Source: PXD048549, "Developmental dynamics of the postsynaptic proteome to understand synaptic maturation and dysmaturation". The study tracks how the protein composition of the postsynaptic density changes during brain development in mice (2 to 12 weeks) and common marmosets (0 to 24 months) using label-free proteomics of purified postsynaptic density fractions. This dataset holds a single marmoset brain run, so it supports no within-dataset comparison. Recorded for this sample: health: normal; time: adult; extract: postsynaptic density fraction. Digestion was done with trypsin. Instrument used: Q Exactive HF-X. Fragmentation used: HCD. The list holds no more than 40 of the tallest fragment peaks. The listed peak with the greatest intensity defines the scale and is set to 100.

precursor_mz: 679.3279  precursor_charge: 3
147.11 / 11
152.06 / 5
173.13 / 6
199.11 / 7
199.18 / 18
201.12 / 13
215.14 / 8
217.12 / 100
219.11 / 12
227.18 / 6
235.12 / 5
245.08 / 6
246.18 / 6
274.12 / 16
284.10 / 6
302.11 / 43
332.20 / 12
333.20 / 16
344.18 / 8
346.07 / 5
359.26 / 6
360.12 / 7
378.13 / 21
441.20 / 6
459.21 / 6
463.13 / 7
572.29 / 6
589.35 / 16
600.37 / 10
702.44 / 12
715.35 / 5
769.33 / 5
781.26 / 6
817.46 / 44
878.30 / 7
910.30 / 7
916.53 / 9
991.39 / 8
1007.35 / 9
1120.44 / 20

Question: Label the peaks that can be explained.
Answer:
  147.11 y1
  246.18 y2
  359.26 y3
  589.35 y5
  702.44 y6
  817.46 y7
  916.53 y8
  715.35 b6
  991.39 b8
  1120.44 b9
  572.29 y10-NH3²⁺
  344.18 internal-LTE
  459.21 internal-DLTE

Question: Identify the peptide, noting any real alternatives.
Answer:
1) IPHFGYC[Carboxymethyl]DEVDLTELVK - confident